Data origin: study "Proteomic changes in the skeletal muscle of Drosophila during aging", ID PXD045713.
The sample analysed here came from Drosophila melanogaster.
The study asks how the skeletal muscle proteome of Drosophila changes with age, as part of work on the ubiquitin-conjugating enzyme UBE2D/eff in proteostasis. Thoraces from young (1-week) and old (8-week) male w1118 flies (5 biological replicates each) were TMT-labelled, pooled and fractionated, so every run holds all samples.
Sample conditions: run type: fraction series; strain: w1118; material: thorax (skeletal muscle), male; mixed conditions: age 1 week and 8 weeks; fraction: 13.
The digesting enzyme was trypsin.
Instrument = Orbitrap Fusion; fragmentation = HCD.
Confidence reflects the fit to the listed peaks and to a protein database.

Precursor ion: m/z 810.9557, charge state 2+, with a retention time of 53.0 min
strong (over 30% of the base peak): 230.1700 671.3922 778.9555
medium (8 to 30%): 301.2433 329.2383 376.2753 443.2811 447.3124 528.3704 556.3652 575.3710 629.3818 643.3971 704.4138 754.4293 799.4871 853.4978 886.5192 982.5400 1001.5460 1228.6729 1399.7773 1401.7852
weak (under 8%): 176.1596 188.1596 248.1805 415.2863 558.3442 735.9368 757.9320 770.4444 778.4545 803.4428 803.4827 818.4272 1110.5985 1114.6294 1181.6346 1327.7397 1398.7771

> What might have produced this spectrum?
[+229.1629]-VNIDM[+15.9949]VEQAK[+229.1629]
Assignment confidence: very strong, 99%

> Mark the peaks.
precursor-CH4SO^2 778.96, intact tag 230.17, b4 671.39, b2 443.28, y1 376.28, b1 329.24, y6-CH4SO 886.52, a1 301.24, y4 704.41, y2 447.31, y3 575.37, a3 528.37, y7-CH4SO 1001.55, y9-CH4SO 1228.67, b7-CH4SO 982.54, a4 643.40, b3 556.37, b5-CH4SO 754.43, b6-CH4SO 853.50, y5 803.48, b8-CH4SO 1110.60, b9-CH4SO 1181.63, y8-CH4SO 1114.63, a2 415.29, b5 818.43, y3-NH3 558.34

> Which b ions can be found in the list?
b1, b2, b3, b4 and b5.

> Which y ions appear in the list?
y1, y2, y3, y4 and y5.

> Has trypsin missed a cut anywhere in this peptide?
There are none.